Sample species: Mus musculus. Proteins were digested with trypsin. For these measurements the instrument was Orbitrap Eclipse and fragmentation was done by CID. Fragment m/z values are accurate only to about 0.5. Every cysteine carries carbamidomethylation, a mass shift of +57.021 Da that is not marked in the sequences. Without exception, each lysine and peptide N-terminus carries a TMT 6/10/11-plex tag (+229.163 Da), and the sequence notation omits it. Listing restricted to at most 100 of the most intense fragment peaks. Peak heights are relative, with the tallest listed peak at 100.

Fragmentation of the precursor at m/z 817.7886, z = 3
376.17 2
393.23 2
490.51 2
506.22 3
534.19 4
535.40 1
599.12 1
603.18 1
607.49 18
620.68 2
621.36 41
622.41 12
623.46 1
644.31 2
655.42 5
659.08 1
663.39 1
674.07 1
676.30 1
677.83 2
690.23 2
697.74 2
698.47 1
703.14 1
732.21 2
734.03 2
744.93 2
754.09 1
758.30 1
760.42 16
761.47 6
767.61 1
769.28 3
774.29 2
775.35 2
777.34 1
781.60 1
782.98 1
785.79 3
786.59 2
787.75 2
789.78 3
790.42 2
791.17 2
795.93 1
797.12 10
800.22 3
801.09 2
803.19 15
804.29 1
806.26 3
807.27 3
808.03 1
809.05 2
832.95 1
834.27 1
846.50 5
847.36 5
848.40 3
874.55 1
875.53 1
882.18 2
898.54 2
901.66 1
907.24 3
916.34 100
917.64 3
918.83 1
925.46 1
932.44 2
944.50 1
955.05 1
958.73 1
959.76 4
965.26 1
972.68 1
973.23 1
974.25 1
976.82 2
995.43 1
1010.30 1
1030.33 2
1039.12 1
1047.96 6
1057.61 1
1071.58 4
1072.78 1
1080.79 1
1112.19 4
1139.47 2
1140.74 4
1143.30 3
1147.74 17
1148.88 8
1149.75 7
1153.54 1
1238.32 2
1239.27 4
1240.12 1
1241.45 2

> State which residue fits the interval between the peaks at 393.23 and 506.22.
Gap 112.99: leucine or isoleucine (L/I), residue mass 113.08.

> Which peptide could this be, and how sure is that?
1. YLDPEYIDRIAIPEASK - 99%

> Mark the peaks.
y3 534.19, y5 760.42, y9 2+ 607.49, y12 2+ 803.19, y14 2+ 916.34, b1 393.23, b2 506.22, b3 621.36, b5 847.36, b12 2+ 846.50, b14 2+ 959.76, b3 M+1 622.41, y5 M+1 761.47, b5 M+1 848.40

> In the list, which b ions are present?
b1, b2, b3, b5, b12 and b14.

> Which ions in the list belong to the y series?
y3, y5, y9, y12 and y14.

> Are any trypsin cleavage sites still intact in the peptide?
1: after R9.